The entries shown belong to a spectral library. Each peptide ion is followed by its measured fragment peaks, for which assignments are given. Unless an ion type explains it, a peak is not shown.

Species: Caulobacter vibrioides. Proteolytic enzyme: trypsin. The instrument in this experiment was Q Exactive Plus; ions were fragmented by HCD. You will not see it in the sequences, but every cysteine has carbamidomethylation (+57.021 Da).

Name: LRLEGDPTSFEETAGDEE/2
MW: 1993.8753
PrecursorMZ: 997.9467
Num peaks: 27
148.060 8 y(1)
173.055 11 internal GD
244.092 8 internal AGD
245.077 21 internal DE
253.166 6 b(2)-NH3
259.092 46 y(2)-H2O
277.101 13 y(2)
302.098 11 internal EGD
345.140 8 internal TAGD
373.135 9 internal AGDE
431.141 9 y(4)-H2O
449.152 8 y(4)
512.321 20 b(4)
520.185 10 y(5)
603.227 7 y(6)-H2O
621.235 12 y(6)
684.367 100 b(6)
882.466 8 b(8)
969.491 20 b(9)
1088.572 7 a(10)
1116.569 21 b(10)
1245.609 24 b(11)
1374.643 34 b(12)
1475.699 12 b(13)
1518.741 9 a(14)
1546.719 9 b(14)
1603.750 9 b(15)
Reliability: 99%